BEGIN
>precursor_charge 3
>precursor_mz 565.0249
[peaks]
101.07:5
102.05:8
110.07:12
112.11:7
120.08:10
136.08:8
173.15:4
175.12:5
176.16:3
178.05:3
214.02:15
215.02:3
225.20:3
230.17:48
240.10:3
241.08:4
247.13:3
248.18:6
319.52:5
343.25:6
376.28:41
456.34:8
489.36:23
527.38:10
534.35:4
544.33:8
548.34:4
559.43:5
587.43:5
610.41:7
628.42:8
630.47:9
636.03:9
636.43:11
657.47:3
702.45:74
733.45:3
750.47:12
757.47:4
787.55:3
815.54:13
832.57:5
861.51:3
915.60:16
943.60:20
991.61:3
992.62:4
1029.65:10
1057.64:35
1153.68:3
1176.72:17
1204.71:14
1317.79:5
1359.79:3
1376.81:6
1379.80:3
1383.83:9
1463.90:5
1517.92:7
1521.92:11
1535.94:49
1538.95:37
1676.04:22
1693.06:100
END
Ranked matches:
* [+229.1629]-K[+229.1629]DLQNFLK[+229.1629]	confident, 99%
PTMs: a TMT 6/10/11-plex tag on the N-terminus, a TMT 6/10/11-plex tag on K1 and a TMT 6/10/11-plex tag on K8; Monoisotopic mass: 1692.0543 Da; Share of listed intensity explained: 59%; Cleavages seen: 7 of 7; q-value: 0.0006; Source protein: Protein S100-A9 (S100A9, P06702); Taxon: Homo sapiens; Order not shown by the fragments: none
Assignments: 101.07: Q immonium, 120.08: F immonium, 230.17: cleaved tag, 376.28: y1, 489.36: y2, 559.43: a1, 587.43: b1, 636.43: y3, 702.45: b2, 733.45: y4-NH3, 750.47: y4, 787.55: a3, 815.54: b3, 861.51: y5-NH3, 915.60: a4, 943.60: b4, 991.61: y6, 992.62: y6 isotope, 1029.65: a5, 1057.64: b5, 1176.72: a6, 1204.71: b6, 1317.79: b7, 1693.06: precursor

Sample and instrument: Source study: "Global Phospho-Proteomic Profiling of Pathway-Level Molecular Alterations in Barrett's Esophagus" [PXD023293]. The sample originates from Homo sapiens. Sample conditions: material: esophageal biopsy; multiplexed: Barrett's esophagus, paired adjacent normal and non-Barrett's control biopsies. Proteolytic enzyme: trypsin. Run on Q Exactive HF-X. Peaks come from MaxQuant's processed lists, in which most multiply charged fragments are given as 1+.